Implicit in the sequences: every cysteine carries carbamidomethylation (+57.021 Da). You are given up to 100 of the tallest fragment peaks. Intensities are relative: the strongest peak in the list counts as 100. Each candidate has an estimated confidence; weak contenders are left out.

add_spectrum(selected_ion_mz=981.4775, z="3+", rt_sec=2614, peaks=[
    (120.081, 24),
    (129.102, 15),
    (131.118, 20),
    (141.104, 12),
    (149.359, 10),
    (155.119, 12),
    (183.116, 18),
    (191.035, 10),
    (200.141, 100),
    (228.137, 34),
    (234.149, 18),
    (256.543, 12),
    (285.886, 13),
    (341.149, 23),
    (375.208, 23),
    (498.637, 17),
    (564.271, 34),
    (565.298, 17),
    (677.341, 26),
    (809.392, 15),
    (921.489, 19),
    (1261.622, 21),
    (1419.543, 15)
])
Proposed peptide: NIFSFYLNRDPEGQPGGELMLGGTDSK
Probability: 90%
Theoretical neutral mass: 2941.3916 Da
Cleavages seen: 6 of 26
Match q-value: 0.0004
Precursor neutral mass: 2941.411 Da
Stretches of unproven order: N1-I2, S4-Q14, P15-E18, L19-L21, G22-D25, S26-K27
Fragment matches: imm F (120.08), a2 (200.14), b2 (228.14), y2 (234.15), internal PGGE (341.15), b3 (375.21), y6 (564.27), y9 (921.49), y13 (1261.62)

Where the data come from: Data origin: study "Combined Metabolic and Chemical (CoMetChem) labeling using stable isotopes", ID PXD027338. Material from Mus musculus was analysed. Experimental condition: strain: RAW 264.7; material: histones from macrophage cell nuclei; extract: acid extraction, chemical acetylation with 13C4,D6-acetic anhydride, tryptic digest; method: nano-LC-MS/MS, Orbitrap, DDA with inclusion list. Digest: trypsin. The technique used to fragment the peptides was HCD.